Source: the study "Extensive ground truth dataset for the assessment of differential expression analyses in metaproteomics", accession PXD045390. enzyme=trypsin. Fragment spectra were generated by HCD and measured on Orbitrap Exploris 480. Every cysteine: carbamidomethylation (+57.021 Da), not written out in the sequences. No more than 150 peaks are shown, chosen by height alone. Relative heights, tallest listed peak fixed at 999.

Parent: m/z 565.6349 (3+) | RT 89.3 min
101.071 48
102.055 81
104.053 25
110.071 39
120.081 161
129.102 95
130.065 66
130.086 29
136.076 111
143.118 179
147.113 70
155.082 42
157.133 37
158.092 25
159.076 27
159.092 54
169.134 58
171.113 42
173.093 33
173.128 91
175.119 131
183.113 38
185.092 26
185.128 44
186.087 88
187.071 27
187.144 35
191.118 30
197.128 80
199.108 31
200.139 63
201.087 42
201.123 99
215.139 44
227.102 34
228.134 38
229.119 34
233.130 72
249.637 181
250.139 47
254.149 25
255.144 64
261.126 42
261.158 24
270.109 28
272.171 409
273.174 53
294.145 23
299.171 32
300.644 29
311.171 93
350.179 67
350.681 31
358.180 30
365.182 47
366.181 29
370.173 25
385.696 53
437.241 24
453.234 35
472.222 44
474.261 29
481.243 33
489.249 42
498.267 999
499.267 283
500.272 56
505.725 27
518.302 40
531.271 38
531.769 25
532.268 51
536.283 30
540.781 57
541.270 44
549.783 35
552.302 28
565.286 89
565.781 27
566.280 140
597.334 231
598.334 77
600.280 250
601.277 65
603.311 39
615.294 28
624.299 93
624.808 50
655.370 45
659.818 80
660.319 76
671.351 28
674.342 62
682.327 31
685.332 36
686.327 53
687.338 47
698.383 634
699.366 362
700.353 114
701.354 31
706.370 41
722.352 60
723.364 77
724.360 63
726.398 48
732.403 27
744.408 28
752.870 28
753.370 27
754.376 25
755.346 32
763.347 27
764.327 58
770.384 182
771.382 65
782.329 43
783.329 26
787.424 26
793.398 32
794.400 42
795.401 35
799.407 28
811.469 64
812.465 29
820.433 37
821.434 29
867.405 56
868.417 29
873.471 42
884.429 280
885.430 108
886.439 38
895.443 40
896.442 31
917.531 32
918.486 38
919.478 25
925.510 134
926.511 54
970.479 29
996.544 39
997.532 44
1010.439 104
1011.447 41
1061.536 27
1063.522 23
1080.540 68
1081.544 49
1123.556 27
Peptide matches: {"M[Oxidation]PLNQVANITVPEPR": "high, 99%"}
Modified residues: oxidation on M1
Formula: C73H123N21O23S
Calculated monoisotopic mass: 1693.8821 Da
Precursor error: +0.4 ppm
Intensity explained: 55%
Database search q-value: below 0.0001
Observed mass: 1693.883 Da
Peak assignments: {"101.071": "Q immonium", "102.055": "E immonium", "104.053": "M immonium", "143.118": "int(VA-CO)", "158.092": "y1-NH3", "169.134": "int(VP-CO)", "171.113": "int(VA)", "173.128": "int(TV-CO)", "175.119": "y1", "183.113": "int(TV-H2O)", "186.087": "int(AN)", "187.144": "int(IT-CO)", "197.128": "int(VP)", "199.108": "int(PE-CO)", "200.139": "int(LN-CO)", "201.123": "int(TV)", "215.139": "int(IT)", "227.102": "int(PE)", "228.134": "int(LN)", "249.637": "y4 2+", "250.139": "y4 2+ iso1", "255.144": "y2-NH3", "272.171": "y2", "273.174": "y2 iso1", "299.171": "y5 2+", "358.180": "b3", "472.222": "b4", "481.243": "y4-NH3", "498.267": "y4", "499.267": "y4 iso1", "500.272": "y4 iso2", "536.283": "b5-CH4SO", "597.334": "y5", "598.334": "y5 iso1", "600.280": "b5", "682.327": "b6-NH3", "698.383": "y6", "770.384": "b7", "771.382": "b7 iso1", "811.469": "y7", "812.465": "y7 iso1", "820.433": "b8-CH4SO", "821.434": "b8-CH4SO iso1", "867.405": "b8-NH3", "884.429": "b8", "885.430": "b8 iso1", "886.439": "b8 iso2", "925.510": "y8", "926.511": "y8 iso1", "996.544": "y9", "1080.540": "b10-H2O", "1081.544": "b10-H2O iso1"}
Another precursor seems to contribute: EVHEETGLDLAESVAGEGMFATHNKR, charge 5, m/z 566.27; its peaks: b2 229.119, y6 726.398, b7 782.329, y7 873.471, b9 1010.439, y9 1061.536